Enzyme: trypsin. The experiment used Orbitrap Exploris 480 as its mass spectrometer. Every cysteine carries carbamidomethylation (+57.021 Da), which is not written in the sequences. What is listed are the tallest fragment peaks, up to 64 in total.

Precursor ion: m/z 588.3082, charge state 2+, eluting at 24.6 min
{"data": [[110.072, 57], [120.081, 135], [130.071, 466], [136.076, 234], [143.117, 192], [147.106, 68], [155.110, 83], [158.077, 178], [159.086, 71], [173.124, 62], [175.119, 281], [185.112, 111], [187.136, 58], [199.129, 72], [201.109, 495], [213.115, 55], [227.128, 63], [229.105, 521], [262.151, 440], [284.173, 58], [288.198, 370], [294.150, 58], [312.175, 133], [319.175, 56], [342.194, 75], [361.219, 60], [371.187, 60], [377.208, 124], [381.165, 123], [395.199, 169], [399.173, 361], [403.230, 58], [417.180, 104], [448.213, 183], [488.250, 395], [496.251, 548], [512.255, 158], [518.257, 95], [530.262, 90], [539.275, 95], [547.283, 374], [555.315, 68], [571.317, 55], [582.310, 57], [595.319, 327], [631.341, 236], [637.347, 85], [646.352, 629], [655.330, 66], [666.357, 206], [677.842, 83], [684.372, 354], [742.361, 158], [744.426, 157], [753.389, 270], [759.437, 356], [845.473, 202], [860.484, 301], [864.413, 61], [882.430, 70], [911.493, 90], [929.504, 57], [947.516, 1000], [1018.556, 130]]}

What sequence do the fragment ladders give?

The uncharged mass of the precursor at m/z 588.3082 (2+) is 1174.602 Da.

y series, C-terminal end first, starting from the mass of water plus a proton (19.018):
y1 175.119: +156.101 = R
y2 262.151: +87.032 = S
y? 448.213: +186.062 = a gap (could be W, or A + D, or E + G, in either order)
y? 547.283: +99.070 = V
y? 646.352: +99.069 = V
y? 759.437: +113.085 = L/I
y? 860.484: +101.047 = T
y? 947.516: +87.032 = S
y? 1018.556: +71.040 = A
From the last y ion to the whole peptide (MH+): 157.05 = M with the terminal +26.02

b-ion ladder, read starting at the N-terminus, from a single proton (1.007):
b? 417.180: +416.173 = an unassigned stretch
b? 530.262: +113.082 = L/I

Reading, N- to C-terminus: [Delta:H(2)C(2)]-MASTLVV(186.062 Da)SR (unresolved stretches are given as masses). L is written for L/I.

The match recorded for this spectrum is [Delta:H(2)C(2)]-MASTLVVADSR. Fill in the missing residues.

186.062 Da is AD, whose residues add up to 186.064.
The whole peptide comes to 1174.602 Da, against 1174.602 measured.

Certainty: high, 85%
Annotated peaks: a1 at 130.071; y1 at 175.119; a2 at 201.109; y2 at 262.151; b4-H2O at 399.173; b4 at 417.180; y4 at 448.213; b5-H2O at 512.255; b5 at 530.262; y5 at 547.283; y6 at 646.352; y7 at 759.437; y8 at 860.484; y9-H2O at 929.504; y9 at 947.516; y10 at 1018.556